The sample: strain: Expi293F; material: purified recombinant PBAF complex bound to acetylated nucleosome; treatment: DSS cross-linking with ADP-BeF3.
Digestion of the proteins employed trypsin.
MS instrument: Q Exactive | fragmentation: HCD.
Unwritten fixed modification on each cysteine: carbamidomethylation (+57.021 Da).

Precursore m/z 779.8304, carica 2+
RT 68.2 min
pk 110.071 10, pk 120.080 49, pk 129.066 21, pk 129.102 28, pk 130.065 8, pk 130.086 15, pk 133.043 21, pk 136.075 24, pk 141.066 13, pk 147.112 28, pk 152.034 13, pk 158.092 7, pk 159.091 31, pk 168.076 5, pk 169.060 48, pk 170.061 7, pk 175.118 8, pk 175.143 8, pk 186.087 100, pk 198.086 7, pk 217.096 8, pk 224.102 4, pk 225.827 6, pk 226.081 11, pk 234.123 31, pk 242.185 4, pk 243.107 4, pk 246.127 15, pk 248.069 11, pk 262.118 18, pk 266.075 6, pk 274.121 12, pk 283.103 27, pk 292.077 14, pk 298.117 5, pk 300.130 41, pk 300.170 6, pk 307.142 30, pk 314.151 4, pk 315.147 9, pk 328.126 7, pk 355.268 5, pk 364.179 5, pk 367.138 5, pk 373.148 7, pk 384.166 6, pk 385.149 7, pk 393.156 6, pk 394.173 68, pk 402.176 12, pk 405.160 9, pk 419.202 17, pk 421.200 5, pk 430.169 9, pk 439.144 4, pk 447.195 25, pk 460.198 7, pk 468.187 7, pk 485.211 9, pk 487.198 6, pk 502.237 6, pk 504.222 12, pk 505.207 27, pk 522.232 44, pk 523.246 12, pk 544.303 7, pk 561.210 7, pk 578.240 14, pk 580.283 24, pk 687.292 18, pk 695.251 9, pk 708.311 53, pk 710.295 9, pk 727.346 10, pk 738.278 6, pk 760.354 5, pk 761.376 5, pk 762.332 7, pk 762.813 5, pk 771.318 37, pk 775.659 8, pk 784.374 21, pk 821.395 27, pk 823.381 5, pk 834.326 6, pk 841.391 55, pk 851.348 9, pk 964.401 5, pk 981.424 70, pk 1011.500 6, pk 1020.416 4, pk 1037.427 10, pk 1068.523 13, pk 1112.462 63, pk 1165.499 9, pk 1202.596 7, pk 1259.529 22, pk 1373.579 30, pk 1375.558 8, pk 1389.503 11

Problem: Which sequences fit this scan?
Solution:
  GQNFMCLWQSCK: 0.99

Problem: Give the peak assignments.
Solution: 147.112: y1; 307.142: y2; 394.173: y3; 522.232: y4; 708.311: y5; 821.395: y6; 981.424: y7; 1112.462: y8; 1259.529: y9; 1373.579: y10; 687.292: y10^2; 186.087: b2; 300.130: b3; 447.195: b4; 578.240: b5; 851.348: b7; 1037.427: b8; 1165.499: b9; 129.102: y1-H2O; 130.086: y1-NH3; 504.222: y4-H2O; 505.207: y4-NH3; 964.401: y7-NH3; 168.076: b2-H2O; 169.060: b2-NH3; 283.103: b3-NH3; 430.169: b4-NH3; 561.210: b5-NH3; 834.326: b7-NH3; 1020.416: b8-NH3; 158.092: a2; 419.202: a4; 771.318: precursor-NH3^2; 234.123: int. NF-CO; 243.107: int. QN; 246.127: int. CL-CO; 248.069: int. SC; 262.118: int. NF; 274.121: int. CL; 292.077: int. MC; 300.170: int. LW; 315.147: int. WQ; 384.166: int. WQS-H2O; 393.156: int. NFM; 402.176: int. WQS; 405.160: int. MCL; 439.144: int. FMC; 460.198: int. CLW; 120.080: imm F; 133.043: imm C(cam); 159.091: imm W; 170.061: b2-NH3 iso1